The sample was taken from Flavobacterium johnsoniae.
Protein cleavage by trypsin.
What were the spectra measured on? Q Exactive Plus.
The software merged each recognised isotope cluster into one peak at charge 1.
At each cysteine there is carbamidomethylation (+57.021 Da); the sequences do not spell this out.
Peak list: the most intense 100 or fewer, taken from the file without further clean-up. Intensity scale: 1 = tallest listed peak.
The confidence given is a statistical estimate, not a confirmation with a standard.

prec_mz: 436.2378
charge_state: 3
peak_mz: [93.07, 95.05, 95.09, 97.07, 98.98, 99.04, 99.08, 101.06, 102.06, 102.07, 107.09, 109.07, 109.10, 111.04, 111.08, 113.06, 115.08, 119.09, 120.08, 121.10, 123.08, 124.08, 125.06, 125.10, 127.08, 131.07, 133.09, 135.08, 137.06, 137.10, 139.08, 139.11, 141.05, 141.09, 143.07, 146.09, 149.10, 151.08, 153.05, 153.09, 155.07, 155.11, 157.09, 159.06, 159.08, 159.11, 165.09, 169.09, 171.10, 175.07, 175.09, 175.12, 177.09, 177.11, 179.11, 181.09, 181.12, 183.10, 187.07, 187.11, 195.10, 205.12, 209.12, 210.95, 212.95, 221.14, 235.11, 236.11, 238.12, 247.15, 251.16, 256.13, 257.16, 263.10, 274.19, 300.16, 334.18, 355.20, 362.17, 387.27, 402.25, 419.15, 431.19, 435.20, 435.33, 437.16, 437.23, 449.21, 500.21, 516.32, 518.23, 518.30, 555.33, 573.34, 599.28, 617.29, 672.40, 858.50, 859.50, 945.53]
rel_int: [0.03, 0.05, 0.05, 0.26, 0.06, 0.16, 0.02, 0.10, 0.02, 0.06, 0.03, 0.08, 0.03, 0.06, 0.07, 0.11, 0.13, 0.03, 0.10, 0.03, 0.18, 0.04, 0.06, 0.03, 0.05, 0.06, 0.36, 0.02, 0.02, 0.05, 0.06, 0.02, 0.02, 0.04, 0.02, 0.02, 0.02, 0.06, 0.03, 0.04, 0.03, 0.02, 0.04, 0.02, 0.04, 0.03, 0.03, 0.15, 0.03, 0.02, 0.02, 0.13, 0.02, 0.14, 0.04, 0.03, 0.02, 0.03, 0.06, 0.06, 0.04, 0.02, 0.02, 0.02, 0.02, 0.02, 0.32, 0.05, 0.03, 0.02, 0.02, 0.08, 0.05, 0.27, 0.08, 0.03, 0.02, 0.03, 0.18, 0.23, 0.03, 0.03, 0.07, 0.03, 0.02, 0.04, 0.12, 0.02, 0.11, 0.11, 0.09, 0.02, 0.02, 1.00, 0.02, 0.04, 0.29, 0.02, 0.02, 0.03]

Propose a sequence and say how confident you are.
DFVSSVVGEIVR
Probability: 0.99
Next best: none found

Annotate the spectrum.
| m/z | ion |
|---|---|
| 175.12 | y1 |
| 274.19 | y2 |
| 387.27 | y3 |
| 516.32 | y4 |
| 573.34 | y5 |
| 672.40 | y6 |
| 858.50 | y8 |
| 945.53 | y9 |
| 263.10 | b2 |
| 362.17 | b3 |
| 449.21 | b4 |
| 257.16 | y2-17 |
| 555.33 | y5-18 |
| 431.19 | b4-18 |
| 518.23 | b5-18 |
| 617.29 | b6-18 |
| 235.11 | a2 |
| 334.18 | a3 |
| 159.08 | int. GE-28 |
| 159.11 | int. VS-28 |
| 175.07 | int. SS |
| 187.07 | int. GE |
| 187.11 | int. VS |
| 247.15 | int. FV |
| 300.16 | int. GEI |
| 102.06 | imm E |
| 120.08 | imm F |
| 236.11 | a2 iso1 |

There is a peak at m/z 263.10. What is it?
m/z 263.10 is labelled b2, which refers to the first 2 residues (DF), charge 1+.

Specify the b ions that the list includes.
b2, b3 and b4.

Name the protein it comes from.
Uncharacterized lipoprotein YddW, UPF0748 family (SAMN05444388_102369, A0A1M5J3A6), residues 169 to 180.

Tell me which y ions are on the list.
y1, y2, y3, y4, y5, y6, y8 and y9.